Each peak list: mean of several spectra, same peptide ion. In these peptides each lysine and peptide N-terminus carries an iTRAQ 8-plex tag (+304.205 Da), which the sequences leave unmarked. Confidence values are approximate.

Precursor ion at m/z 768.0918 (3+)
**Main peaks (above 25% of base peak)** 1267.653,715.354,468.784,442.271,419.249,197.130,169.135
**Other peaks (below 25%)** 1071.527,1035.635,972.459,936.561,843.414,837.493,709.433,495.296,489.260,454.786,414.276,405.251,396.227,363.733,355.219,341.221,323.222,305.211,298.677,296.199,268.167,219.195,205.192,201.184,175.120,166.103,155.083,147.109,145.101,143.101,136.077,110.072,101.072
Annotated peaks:
  175.120 y1
  489.260 y4
  715.354 y6
  843.414 y7
  972.459 y8
  1071.527 y9
  1267.653 y11
  442.271 b1
  298.677 b3++
  709.433 b4
  355.219 b4++
  837.493 b5
  419.249 b5++
  936.561 b6
  468.784 b6++
  1035.635 b7
  414.276 a1
  155.083 internal PG
  169.135 internal VP-CO
  197.130 internal VP
  268.167 internal PGL
  296.199 internal VVP
  341.221 internal LQV
  396.227 internal PGLQ
  495.296 internal PGLQV
  101.072 imm. Q
  110.072 imm. H
  305.211 whole tag
Top hit: HPGLQVVPVVEQPEAGWR
Confidence in the match: confident
Alternative assignments: n/a
Bonds covered: 12 of 17; Taxon: Escherichia coli

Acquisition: Species of origin: Escherichia coli. Ions fragmented via HCD.